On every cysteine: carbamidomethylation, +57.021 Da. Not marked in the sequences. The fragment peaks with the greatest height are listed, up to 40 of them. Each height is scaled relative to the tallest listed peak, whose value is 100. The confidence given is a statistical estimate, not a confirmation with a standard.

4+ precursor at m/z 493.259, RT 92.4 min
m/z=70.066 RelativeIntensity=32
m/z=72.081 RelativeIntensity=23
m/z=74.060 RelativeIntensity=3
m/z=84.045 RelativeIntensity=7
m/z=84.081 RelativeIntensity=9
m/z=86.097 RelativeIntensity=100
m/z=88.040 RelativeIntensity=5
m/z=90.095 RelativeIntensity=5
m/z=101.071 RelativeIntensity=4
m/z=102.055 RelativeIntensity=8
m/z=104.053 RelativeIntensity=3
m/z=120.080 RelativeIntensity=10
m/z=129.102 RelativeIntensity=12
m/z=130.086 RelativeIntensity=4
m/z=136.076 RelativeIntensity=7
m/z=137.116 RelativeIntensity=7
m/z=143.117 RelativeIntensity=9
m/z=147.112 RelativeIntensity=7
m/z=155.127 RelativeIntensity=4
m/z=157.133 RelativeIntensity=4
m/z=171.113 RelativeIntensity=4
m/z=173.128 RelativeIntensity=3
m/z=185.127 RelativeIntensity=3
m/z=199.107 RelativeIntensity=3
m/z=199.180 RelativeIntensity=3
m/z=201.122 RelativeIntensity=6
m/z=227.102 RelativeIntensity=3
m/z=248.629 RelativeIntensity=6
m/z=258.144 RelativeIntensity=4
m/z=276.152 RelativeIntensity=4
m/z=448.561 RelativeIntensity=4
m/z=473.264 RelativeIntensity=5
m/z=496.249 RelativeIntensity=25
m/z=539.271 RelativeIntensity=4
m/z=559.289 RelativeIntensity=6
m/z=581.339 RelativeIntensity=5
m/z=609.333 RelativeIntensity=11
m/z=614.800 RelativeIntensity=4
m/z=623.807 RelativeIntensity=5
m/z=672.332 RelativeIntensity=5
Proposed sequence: EDLRLPEGDLGKEIEQ(deam)K
ID confidence: probable, 90%
Modified residues: deamidation on Q16 | Monoisotopic mass: 1969.0004 Da | Share of listed intensity explained: 76% | Bond coverage: 6 of 16 | Order not fixed by the main ion series: E1-L5, G8-D9, L10-E15
Peak assignments:
mz,ion
86.097,immonium L/I
70.066,immonium P
496.249,b4-H2O
129.102,y1-H2O
609.333,b5-H2O
84.081,immonium K-NH3
143.117,int LG-CO
102.055,a1
84.045,immonium E-H2O
147.112,y1
559.289,y10^2
248.629,b4-H2O^2
672.332,y12^2
473.264,y8^2
623.807,y11^2
88.040,immonium D
130.086,y1-NH3
258.144,y2-H2O
276.152,y2
448.561,y12^3
171.113,int LG
614.800,y11-H2O^2
199.107,int PE-CO
227.102,int PE
74.060,y1^2

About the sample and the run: The sample was prepared from Homo sapiens. The study maps where in the cell proteins are degraded by the proteasome in U2OS osteosarcoma cells. It combines proteasome inhibitor treatment with SILAC quantitative proteomics and subcellular fractionation into nuclear, cytosolic, membrane and cytoskeletal compartments, followed by protein or peptide fractionation before LC-MS. Conditions of this sample: strain: U2OS; material: cells; method: SILAC labelling, Q Exactive. The proteins underwent trypsin digestion. Fragmentation = HCD.